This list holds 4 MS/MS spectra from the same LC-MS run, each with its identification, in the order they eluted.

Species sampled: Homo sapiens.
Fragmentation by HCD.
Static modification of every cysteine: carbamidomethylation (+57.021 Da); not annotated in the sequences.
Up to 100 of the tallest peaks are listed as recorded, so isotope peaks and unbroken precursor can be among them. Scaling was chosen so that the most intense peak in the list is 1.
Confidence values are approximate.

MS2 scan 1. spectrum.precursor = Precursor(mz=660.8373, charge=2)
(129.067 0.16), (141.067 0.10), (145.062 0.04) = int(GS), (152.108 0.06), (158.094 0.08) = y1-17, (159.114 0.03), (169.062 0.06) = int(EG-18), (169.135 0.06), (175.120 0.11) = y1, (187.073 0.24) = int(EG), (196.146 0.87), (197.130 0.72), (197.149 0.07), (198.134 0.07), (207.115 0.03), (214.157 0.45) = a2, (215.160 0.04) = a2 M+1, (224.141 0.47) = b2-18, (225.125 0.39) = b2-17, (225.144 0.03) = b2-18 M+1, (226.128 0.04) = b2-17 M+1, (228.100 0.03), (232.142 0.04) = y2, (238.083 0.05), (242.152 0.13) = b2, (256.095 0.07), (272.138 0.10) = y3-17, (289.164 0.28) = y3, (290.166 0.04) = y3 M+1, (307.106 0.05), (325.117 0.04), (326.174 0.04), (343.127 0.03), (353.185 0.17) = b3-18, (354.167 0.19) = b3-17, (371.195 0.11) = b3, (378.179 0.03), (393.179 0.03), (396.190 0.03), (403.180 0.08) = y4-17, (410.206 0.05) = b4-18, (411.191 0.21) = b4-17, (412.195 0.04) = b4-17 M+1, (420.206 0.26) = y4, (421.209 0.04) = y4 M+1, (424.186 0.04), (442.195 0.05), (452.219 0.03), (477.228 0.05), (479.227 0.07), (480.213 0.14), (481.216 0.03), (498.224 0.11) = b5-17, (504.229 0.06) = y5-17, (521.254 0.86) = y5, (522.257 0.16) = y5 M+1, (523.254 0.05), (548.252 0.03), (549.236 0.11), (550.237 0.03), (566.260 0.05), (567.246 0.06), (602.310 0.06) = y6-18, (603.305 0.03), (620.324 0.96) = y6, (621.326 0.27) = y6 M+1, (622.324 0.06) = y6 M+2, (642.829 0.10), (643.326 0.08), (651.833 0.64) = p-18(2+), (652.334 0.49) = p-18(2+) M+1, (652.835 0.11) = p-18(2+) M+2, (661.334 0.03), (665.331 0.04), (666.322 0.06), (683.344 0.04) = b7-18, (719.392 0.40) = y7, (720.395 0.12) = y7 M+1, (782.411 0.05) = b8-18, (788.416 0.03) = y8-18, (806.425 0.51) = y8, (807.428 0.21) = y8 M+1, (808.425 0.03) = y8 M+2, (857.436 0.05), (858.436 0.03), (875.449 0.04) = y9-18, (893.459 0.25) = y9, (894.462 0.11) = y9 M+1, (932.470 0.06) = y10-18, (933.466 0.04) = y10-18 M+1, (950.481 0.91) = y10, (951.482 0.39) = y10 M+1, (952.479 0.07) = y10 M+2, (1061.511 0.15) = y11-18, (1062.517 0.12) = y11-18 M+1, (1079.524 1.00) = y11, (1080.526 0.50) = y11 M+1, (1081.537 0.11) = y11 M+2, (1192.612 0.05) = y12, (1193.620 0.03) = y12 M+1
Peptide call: QLEGSSVVTMGGR
P(correct): 99%
Molecular formula: C53H93N17O20S
Precursor mass error: +7.3 ppm
Bonds covered: 12 of 12

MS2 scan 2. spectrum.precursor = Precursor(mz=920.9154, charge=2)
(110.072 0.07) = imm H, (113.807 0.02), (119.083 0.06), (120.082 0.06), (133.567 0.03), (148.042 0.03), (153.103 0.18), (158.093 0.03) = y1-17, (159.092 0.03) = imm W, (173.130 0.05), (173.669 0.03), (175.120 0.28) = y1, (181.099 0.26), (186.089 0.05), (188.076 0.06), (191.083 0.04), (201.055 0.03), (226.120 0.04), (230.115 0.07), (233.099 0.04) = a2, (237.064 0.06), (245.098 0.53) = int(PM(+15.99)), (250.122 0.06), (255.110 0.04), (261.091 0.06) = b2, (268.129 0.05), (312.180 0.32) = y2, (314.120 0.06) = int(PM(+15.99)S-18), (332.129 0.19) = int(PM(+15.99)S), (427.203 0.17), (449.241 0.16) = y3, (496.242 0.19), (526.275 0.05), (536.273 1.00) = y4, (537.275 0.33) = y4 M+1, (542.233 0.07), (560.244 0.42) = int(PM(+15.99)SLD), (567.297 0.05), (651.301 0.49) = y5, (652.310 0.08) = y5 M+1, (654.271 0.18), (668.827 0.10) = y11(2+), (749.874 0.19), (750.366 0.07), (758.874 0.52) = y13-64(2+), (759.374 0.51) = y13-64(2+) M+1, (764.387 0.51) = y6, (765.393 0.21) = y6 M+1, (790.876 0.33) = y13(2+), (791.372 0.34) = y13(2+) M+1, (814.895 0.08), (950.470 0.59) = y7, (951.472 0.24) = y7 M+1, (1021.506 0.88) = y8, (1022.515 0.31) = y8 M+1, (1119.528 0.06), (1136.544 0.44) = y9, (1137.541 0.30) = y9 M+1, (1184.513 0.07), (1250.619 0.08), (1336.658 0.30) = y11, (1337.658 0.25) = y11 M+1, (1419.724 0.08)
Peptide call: MEPM(+15.99)SLDAWLDSHHR
P(correct): 99%
Molecular formula: C78H117N23O25S2
Precursor mass error: +7.1 ppm
Bonds covered: 11 of 14

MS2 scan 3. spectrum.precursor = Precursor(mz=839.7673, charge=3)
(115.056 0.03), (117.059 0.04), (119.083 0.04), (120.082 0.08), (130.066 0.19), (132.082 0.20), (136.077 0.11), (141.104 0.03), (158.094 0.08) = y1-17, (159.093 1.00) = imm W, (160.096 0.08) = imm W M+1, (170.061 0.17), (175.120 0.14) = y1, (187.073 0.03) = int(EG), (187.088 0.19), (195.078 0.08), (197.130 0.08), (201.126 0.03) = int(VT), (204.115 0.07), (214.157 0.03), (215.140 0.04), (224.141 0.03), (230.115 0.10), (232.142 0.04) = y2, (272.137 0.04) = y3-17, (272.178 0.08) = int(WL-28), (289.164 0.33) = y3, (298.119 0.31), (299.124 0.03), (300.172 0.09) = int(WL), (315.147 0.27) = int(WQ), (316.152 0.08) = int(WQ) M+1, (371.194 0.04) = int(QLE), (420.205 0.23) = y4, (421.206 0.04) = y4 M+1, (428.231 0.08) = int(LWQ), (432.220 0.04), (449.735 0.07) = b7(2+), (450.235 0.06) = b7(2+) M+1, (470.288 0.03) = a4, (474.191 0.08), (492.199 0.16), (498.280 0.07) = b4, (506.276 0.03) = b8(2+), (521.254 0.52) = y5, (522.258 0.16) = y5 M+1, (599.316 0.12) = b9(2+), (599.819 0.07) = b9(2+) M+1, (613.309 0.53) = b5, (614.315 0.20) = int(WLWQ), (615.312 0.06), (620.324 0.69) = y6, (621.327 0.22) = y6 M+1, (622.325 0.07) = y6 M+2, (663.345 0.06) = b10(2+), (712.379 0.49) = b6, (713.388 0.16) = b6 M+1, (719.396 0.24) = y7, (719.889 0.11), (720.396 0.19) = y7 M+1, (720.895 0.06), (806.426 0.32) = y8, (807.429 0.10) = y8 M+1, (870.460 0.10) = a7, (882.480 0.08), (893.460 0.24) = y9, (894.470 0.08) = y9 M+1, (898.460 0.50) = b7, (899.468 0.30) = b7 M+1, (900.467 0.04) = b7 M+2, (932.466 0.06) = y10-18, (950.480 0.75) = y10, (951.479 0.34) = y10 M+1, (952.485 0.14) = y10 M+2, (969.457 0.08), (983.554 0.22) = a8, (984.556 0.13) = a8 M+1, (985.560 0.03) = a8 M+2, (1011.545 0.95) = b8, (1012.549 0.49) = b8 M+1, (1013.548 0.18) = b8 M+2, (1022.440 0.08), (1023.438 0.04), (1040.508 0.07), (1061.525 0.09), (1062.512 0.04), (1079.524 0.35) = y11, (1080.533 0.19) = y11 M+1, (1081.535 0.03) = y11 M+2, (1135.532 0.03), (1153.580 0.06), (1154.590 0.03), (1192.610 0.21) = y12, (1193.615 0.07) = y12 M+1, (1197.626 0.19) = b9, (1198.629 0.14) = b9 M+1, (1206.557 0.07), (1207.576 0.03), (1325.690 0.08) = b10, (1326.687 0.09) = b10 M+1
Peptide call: RQNVDVWLWQLEGSSVVTMGGR
P(correct): 99%
Molecular formula: C110H173N33O33S
Precursor mass error: +8.2 ppm
Bonds covered: 18 of 21

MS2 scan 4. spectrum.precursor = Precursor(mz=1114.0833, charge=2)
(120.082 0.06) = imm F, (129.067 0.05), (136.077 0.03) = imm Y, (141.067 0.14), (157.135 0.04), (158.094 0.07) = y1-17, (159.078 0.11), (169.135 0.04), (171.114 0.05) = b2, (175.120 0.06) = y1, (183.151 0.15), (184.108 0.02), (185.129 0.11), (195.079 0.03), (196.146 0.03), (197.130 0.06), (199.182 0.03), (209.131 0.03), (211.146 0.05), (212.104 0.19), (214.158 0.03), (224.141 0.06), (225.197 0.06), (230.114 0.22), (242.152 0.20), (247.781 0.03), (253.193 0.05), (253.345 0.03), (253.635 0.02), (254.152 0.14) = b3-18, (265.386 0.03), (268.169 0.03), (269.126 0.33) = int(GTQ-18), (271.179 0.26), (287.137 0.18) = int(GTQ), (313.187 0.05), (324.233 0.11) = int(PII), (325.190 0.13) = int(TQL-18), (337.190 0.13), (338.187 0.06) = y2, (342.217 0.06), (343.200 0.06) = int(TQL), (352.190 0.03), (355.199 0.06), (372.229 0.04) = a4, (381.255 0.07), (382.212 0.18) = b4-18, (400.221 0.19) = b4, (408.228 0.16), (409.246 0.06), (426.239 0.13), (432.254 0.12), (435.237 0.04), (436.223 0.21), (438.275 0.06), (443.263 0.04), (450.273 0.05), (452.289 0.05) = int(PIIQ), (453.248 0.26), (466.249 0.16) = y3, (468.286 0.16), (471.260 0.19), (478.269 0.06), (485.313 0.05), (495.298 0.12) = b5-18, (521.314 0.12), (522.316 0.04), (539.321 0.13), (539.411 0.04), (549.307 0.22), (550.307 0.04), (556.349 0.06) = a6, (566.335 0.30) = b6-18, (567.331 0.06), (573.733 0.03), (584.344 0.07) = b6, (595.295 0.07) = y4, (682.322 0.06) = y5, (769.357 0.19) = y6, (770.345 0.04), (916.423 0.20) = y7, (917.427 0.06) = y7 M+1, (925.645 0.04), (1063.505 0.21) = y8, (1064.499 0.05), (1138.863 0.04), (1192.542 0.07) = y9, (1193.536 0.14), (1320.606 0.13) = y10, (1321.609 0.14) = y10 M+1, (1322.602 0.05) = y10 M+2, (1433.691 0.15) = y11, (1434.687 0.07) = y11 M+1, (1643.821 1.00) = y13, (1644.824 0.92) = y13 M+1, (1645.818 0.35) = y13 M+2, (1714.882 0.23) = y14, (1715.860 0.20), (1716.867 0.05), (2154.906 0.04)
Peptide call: LGTQLAPIIQEFFSSEQYR
P(correct): 99%
Molecular formula: C102H155N25O31
Precursor mass error: +9.0 ppm
Bonds covered: 15 of 18